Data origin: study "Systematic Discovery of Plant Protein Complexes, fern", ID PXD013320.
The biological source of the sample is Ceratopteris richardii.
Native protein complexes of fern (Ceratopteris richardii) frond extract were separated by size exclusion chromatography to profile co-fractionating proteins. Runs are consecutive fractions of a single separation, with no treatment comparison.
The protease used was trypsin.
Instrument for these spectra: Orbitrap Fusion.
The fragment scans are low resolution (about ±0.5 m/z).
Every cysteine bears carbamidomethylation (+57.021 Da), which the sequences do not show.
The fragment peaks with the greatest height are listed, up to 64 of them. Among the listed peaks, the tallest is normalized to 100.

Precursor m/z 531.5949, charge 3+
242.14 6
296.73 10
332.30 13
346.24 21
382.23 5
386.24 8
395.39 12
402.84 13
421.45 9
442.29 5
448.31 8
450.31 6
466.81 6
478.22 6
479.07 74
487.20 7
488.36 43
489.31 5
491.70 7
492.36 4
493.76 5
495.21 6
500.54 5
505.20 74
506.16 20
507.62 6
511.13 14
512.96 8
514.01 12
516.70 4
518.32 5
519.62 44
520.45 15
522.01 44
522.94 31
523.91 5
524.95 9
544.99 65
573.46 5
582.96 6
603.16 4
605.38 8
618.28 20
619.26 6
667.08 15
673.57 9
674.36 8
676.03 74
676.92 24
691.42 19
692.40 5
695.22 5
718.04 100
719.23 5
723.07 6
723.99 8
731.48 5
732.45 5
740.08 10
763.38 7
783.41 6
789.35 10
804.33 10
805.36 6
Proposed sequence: FRDPTTAWLGEDGK (0.99)
Modifications: none
Elemental formula: C71H105N19O23
Monoisotopic mass: 1591.7631 Da
Mass error: -0.1 ppm
Intensity explained: 29%
Bond coverage: 4 of 13
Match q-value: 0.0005
Protein match: Beta-fructofuranosidase (KP509_02G019500, A0A8T2VF53)
Residues whose order the peaks leave open: F1-A7, E11-K14
Peaks accounted for:
505.20,y5
544.99,b9++
488.36,b8++
506.16,y5 isotope
618.28,y6
402.84,y7++
395.39,b7++
789.35,b7
804.33,y7
448.31,y4
487.20,y5-H2O
619.26,y6 isotope
805.36,y7 isotope
573.46,b10++